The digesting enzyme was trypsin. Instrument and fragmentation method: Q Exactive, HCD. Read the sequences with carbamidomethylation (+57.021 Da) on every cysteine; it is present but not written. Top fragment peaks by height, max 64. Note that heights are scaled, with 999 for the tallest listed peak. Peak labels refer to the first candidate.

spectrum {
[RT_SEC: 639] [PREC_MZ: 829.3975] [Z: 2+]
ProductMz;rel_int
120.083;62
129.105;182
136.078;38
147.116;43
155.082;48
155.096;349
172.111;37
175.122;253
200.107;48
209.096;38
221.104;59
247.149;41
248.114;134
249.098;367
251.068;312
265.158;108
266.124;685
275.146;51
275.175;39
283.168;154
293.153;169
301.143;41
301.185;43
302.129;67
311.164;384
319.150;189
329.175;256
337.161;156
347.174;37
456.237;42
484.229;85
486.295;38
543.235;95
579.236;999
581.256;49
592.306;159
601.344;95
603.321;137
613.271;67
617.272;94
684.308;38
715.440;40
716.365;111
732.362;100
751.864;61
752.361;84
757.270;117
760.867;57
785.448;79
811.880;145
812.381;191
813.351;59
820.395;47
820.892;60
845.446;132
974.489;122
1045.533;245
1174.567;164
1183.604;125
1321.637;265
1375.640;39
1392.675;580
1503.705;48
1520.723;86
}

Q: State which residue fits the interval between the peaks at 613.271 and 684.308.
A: Observed difference: 71.037. Matching residue: alanine (A). Residue mass: 71.037.

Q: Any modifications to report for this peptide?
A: No modifications to list.

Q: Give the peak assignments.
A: 248.114 b2-H2O; 249.098 b2-NH3; 266.124 b2; 319.150 b3-H2O; 337.161 b3; 456.237 a4; 484.229 b4; 603.321 y5; 613.271 b5; 684.308 b6; 732.362 y6; 751.864 y13-H2O++; 752.361 y13-NH3++; 760.867 y13++; 813.351 b7; 820.395 precursor-H2O++; 820.892 precursor-NH3++; 845.446 y7; 974.489 y8; 1045.533 y9; 1174.567 y10; 1321.637 y11; 1375.640 y12-NH3; 1392.675 y12; 1503.705 y13-NH3; 1520.723 y13

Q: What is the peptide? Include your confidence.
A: HQAFEAEIEANKDR
Assignment confidence: 0.99
Next best: -